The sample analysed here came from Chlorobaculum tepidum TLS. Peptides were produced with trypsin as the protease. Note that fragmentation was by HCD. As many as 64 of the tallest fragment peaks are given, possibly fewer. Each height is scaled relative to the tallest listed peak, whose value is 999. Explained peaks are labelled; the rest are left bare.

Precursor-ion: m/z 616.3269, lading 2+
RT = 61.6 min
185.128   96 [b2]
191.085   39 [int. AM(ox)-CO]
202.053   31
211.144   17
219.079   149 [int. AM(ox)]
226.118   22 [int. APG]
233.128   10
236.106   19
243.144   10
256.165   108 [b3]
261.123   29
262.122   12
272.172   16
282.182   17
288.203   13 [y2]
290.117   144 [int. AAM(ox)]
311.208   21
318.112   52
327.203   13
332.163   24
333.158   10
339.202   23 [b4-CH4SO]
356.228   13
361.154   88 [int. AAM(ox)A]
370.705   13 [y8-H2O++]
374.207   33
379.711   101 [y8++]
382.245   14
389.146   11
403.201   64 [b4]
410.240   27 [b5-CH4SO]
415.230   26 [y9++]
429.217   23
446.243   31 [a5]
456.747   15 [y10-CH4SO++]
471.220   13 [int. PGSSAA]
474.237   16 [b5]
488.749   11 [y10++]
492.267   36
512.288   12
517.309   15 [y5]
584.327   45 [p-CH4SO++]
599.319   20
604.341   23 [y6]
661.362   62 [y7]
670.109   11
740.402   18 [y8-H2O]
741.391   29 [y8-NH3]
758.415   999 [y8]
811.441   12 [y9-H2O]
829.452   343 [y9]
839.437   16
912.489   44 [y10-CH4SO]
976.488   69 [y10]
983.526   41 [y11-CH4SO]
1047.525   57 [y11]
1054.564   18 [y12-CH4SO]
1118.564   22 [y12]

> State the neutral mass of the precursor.
Applying (m/z − 1.00728) × 2 yields 1230.639 Da.

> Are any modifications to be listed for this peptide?
Yes. On the peptide: oxidation on M4.

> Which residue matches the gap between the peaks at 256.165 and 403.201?
A residue mass of 147.035, that of methionine (M) with oxidation, matches the observed gap of 147.036.

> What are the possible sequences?
IAAM(ox)APGSSAAIR (confidence 99%)

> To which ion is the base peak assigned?
m/z 758.415 is y8: the last 8 residues (PGSSAAIR), charge 1+.

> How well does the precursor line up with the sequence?
Using the theoretical m/z of 616.3268, one obtains an error of +0.2 ppm.